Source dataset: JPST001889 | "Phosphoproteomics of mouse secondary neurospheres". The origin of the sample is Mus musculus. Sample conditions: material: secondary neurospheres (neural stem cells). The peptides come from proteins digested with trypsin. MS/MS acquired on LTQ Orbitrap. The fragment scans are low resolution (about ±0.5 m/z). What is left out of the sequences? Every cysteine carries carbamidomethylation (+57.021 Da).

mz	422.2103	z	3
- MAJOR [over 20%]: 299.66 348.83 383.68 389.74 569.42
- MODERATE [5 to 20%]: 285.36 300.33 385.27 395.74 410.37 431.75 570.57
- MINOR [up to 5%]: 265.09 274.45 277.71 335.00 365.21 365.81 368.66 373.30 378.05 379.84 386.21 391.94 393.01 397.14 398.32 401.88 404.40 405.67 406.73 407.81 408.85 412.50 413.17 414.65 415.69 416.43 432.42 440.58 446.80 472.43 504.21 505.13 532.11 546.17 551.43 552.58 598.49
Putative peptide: TRDRS[+79.9663]PSPLR
Match probability: 99%
Bond coverage: 3 of 9; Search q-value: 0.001; Taxon: Mus musculus; Observed mass: 1263.609 Da; Order not fixed by the main ion series: T1-D3, R4-S5, P6-S7, P8-R10
Peak identities:
ion	m/z
y3	385.27
y5	569.42
y5++	285.36
y7++	446.80
b3	373.30
b5++	348.83
b5-H3PO4	598.49
b5-H3PO4++	299.66
b7-H3PO4++	391.94
b7-H2O++	431.75
prec-H3PO4+++	389.74
y3 isotope	386.21
y5 isotope	570.57